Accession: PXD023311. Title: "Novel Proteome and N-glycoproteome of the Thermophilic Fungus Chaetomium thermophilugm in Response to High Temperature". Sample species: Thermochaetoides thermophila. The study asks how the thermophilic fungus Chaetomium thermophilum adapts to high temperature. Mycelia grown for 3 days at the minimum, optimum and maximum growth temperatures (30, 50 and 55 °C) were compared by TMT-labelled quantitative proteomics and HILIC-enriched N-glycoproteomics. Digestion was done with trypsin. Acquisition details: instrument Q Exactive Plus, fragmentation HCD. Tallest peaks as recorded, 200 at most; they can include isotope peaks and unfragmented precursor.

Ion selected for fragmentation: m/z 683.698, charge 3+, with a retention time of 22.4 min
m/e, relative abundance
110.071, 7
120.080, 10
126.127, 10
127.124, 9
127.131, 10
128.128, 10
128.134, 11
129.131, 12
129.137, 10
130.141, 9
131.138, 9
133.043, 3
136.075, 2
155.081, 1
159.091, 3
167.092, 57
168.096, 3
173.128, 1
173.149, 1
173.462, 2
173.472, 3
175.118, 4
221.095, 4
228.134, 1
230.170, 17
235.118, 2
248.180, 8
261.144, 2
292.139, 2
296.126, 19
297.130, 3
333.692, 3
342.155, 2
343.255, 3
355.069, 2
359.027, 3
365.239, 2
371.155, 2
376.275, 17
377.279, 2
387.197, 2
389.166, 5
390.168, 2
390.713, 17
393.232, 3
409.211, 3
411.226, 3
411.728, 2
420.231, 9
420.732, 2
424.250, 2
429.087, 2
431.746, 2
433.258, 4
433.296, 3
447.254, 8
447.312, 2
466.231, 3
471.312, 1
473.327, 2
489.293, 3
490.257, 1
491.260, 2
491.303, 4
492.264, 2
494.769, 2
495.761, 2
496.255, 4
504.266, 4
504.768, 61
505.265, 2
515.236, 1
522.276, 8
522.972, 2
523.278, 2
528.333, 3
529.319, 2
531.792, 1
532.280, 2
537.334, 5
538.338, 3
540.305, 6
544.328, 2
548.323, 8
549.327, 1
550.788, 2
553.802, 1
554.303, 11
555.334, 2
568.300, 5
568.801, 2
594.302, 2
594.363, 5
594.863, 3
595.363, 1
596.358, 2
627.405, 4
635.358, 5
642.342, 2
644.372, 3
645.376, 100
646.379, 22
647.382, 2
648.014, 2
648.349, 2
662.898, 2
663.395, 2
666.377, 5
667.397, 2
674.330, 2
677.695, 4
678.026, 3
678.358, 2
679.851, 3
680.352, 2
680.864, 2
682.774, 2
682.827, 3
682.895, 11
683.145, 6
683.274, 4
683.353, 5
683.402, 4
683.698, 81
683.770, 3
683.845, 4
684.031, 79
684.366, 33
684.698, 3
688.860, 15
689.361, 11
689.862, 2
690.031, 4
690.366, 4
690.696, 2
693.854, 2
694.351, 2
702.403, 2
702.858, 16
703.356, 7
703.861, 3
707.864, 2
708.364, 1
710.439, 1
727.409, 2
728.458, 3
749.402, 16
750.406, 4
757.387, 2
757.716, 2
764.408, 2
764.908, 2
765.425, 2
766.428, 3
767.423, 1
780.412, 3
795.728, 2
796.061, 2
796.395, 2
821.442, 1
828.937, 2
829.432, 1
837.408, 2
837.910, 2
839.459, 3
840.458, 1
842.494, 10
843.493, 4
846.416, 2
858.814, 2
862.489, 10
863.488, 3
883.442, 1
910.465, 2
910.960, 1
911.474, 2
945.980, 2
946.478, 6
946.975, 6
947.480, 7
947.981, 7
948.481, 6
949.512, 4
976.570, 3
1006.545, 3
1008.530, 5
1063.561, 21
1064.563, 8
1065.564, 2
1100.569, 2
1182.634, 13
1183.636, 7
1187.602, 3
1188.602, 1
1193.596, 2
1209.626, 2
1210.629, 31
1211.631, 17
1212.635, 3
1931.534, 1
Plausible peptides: {"[+229.1629]-YELNISGGFH[+57.0215]PGDK[+229.1629]": "90%"}
Cleavages seen: 13 of 13 | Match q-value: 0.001 | Source protein: alpha-amylase (CTHT_0020660, G0S3D9) | Taxon: Chaetomium thermophilum | Precursor neutral mass: 2048.072 Da | Order not fixed by the main ion series: none
Fragment annotation:
- 110.071: imm H
- 120.080: imm F
- 126.127: tag reporter
- 127.124: tag reporter
- 127.131: tag reporter
- 128.128: tag reporter
- 128.134: tag reporter
- 129.131: tag reporter
- 129.137: tag reporter
- 130.141: tag reporter
- 131.138: tag reporter
- 136.075: imm Y
- 155.081: internal PG
- 228.134: internal LN
- 230.170: intact tag
- 292.139: internal H[+57.0215]P
- 342.155: internal FH[+57.0215]
- 365.239: a1
- 376.275: y1
- 377.279: y1+i
- 393.232: b1
- 411.226: y5-18^2
- 411.728: y5-18^2+i
- 420.231: y5^2
- 420.732: y5^2+i
- 491.303: y2
- 504.266: b2-18
- 505.265: b2-18+i
- 522.276: b2
- 523.278: b2+i
- 548.323: y3
- 549.327: y3+i
- 550.788: y8^2
- 594.302: y9^2
- 635.358: b3
- 645.376: y4
- 646.379: y4+i
- 647.382: y4+2i
- 677.695: p-18^3
- 678.026: p-18^3+i
- 678.358: p-18^3+2i
- 683.698: p^3
- 684.031: p^3+i
- 684.366: p^3+2i
- 684.698: p^3+3i
- 693.854: b10-18^2
- 694.351: b10-17^2
- 702.858: b10^2
- 703.356: b10^2+i
- 703.861: b10^2+2i
- 707.864: y11^2
- 708.364: y11^2+i
- 749.402: b4
- 750.406: b4+i
- 764.408: y12^2
- 764.908: y12^2+i
- 821.442: y5-18
- 828.937: y13^2
- 829.432: y13^2+i
- 837.408: b13^2
- 837.910: b13^2+i
- 839.459: y5
- 840.458: y5+i
- 862.489: b5
- 863.488: b5+i
- 949.512: b6
- 1006.545: b7
- 1063.561: b8
- 1064.563: b8+i
- 1065.564: b8+2i
- 1100.569: y8
- 1182.634: a9
- 1183.636: a9+i
- 1187.602: y9
- 1188.602: y9+i
- 1193.596: b9-17
- 1210.629: b9
- 1211.631: b9+i
- 1212.635: b9+2i